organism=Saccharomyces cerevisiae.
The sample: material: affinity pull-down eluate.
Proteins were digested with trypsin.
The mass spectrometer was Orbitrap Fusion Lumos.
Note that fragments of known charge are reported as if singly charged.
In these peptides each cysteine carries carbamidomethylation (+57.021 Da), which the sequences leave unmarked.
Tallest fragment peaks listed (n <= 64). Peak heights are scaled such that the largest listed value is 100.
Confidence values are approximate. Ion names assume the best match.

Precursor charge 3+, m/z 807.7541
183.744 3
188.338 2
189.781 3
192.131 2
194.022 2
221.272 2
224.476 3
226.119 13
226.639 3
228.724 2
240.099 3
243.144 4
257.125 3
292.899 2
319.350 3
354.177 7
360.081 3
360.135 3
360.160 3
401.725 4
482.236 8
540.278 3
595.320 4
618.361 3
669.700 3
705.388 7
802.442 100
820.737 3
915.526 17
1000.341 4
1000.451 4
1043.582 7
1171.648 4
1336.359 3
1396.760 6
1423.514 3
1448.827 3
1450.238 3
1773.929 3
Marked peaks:
ion	m/z
y6	618.361
y7 +S	705.388
y8 +P	802.442
y8++	401.725
y9 +I	915.526
y10 +Q	1043.582
y11 +Q	1171.648
y13 +PQ	1396.760
internal PQ	226.119
internal QQ	257.125
internal QPQ	354.177
internal QPQQ	482.236
internal PQSVQ	540.278
internal PQQQI	595.320
Leading candidate: LNNGSPQSVQPQQQIPSSSGVLR
P(correct): 90%
Formula: C101H169N33O36
Monoisotopic mass: 2420.2408 Da
Mass error: -0.1 ppm
Cleavages seen: 7 of 22
Source protein: Nucleolar protein NET1 (NET1, P47035)
Position in protein: 162-184
Species: Saccharomyces cerevisiae
Measured neutral mass: 2420.240 Da